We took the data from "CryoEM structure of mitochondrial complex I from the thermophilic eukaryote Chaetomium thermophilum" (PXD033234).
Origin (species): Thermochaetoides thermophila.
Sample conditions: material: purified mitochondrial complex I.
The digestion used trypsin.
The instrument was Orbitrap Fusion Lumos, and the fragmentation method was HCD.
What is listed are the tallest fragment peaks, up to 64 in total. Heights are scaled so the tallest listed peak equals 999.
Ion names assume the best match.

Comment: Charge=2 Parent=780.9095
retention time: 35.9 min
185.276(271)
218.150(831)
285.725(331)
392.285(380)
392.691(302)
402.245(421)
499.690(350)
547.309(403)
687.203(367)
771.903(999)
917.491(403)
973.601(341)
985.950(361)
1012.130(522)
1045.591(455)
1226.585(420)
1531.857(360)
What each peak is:
218.150,y2
547.309,y5
917.491,y8
1045.591,y9
1226.585,b11-H2O
771.903,prec-H2O^2
Plausible peptides:
1) EGLTDKQIEETVAK | 90%
Monoisotopic mass: 1559.8043 Da
Backbone bonds with an ion: 4 of 13
Species: Chaetomium thermophilum
Neutral mass: 1559.804 Da
Stretches of unproven order: E1-D5, Q7-E9, E10-V12, A13-K14